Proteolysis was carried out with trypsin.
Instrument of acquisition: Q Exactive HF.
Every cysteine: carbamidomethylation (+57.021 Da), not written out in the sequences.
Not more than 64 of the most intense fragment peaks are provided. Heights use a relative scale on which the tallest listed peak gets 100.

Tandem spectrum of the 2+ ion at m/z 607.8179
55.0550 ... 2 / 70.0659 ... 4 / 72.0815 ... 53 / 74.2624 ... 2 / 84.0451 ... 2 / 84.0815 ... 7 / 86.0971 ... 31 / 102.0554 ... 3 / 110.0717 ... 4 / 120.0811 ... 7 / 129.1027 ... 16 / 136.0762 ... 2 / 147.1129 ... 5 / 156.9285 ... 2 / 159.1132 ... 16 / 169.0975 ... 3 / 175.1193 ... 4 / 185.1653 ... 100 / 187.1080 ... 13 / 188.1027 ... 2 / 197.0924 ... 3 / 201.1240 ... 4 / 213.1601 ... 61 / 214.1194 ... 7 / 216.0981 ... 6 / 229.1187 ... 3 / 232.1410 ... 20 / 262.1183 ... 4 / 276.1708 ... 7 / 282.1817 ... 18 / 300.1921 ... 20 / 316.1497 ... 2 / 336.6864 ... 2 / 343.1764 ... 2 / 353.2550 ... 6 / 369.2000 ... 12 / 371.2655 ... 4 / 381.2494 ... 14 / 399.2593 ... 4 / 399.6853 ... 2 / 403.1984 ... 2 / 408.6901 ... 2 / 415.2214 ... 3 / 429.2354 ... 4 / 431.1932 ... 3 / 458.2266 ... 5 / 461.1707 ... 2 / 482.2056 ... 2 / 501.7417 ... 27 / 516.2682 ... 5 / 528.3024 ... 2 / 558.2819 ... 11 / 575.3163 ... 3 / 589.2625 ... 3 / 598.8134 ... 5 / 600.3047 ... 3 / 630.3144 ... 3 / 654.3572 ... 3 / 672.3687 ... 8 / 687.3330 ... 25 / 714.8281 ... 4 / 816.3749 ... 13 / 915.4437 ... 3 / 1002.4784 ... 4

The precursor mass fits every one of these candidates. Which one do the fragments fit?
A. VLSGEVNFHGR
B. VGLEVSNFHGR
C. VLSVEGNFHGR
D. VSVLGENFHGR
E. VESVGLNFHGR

C, that is, VLSVEGNFHGR.

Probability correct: 99%
Fragment ions: 72.0815 -> imm(V), 84.0451 -> imm(E-H2O), 86.0971 -> imm(L/I), 102.0554 -> imm(E), 110.0717 -> imm(H), 120.0811 -> imm(F), 159.1132 -> int SV-CO, 169.0975 -> int SV-H2O, 175.1193 -> y(1), 185.1653 -> a(2), 187.1080 -> int SV, 201.1240 -> int LS, 213.1601 -> b(2), 229.1187 -> int VE, 232.1410 -> y(2), 262.1183 -> int NF, 282.1817 -> b(3)-H2O, 300.1921 -> b(3), 316.1497 -> int SVE, 369.2000 -> y(3), 371.2655 -> a(4), 381.2494 -> b(4)-H2O, 399.2593 -> b(4), 399.6853 -> y(7)-H2O++, 408.6901 -> y(7)++, 429.2354 -> int LSVE, 458.2266 -> y(8)++, 501.7417 -> y(9)++, 516.2682 -> y(4), 528.3024 -> b(5), 558.2819 -> y(10)++, 598.8134 -> p-H2O++, 630.3144 -> y(5), 687.3330 -> y(6), 816.3749 -> y(7), 915.4437 -> y(8), 1002.4784 -> y(9)